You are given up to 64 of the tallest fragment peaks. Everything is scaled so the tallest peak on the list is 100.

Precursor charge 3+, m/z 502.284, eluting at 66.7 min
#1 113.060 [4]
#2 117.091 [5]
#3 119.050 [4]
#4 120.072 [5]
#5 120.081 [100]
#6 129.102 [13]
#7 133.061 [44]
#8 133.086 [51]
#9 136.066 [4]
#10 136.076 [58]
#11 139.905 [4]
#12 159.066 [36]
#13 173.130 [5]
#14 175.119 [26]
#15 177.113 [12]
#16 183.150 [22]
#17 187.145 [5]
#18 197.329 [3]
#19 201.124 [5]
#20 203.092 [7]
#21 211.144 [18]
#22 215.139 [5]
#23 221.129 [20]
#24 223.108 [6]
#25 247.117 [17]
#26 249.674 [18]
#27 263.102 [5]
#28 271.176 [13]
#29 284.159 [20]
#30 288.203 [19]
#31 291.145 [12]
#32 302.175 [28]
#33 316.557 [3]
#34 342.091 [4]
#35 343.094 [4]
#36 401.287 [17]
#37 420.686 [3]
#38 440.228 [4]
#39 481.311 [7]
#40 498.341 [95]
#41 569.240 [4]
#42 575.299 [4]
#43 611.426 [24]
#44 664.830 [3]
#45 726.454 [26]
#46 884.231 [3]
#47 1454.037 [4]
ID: ISTLNSYDLPILR
Certainty: 0.99
Runners-up: -
PTMs: none
Formula: C68H113N17O21
Monoisotopic mass: 1503.8297 Da
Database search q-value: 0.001
Neutral mass: 1503.830 Da
Cleavage: one end was not made by the enzyme
Residues whose order the peaks leave open: I1-S2, L4-Y7
What each peak is:
#1 113.060 [4] unknown
#2 117.091 [5] unknown
#3 119.050 [4] unknown
#4 120.072 [5] unknown
#5 120.081 [100] unknown
#6 129.102 [13] unknown
#7 133.061 [44] unknown
#8 133.086 [51] unknown
#9 136.066 [4] unknown
#10 136.076 [58] imm. Y
#11 139.905 [4] unknown
#12 159.066 [36] unknown
#13 173.130 [5] a2
#14 175.119 [26] y1
#15 177.113 [12] unknown
#16 183.150 [22] int(LP-28)
#17 187.145 [5] int(TL-28)
#18 197.329 [3] unknown
#19 201.124 [5] b2
#20 203.092 [7] unknown
#21 211.144 [18] int(LP)
#22 215.139 [5] int(TL)
#23 221.129 [20] unknown
#24 223.108 [6] unknown
#25 247.117 [17] unknown
#26 249.674 [18] y4^2+
#27 263.102 [5] unknown
#28 271.176 [13] y2-17
#29 284.159 [20] b3-18
#30 288.203 [19] y2
#31 291.145 [12] unknown
#32 302.175 [28] b3
#33 316.557 [3] unknown
#34 342.091 [4] unknown
#35 343.094 [4] unknown
#36 401.287 [17] y3
#37 420.686 [3] unknown
#38 440.228 [4] unknown
#39 481.311 [7] y4-17
#40 498.341 [95] y4
#41 569.240 [4] unknown
#42 575.299 [4] unknown
#43 611.426 [24] y5
#44 664.830 [3] unknown
#45 726.454 [26] y6
#46 884.231 [3] unknown
#47 1454.037 [4] unknown

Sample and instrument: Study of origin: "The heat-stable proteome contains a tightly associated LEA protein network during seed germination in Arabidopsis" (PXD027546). Organism of origin: Arabidopsis thaliana. Sample details: strain: Col-0; genotype: wild type; extract: heat-stable protein fraction. Digestion was done with trypsin. Fragmentation by HCD; spectra measured on Q Exactive HF.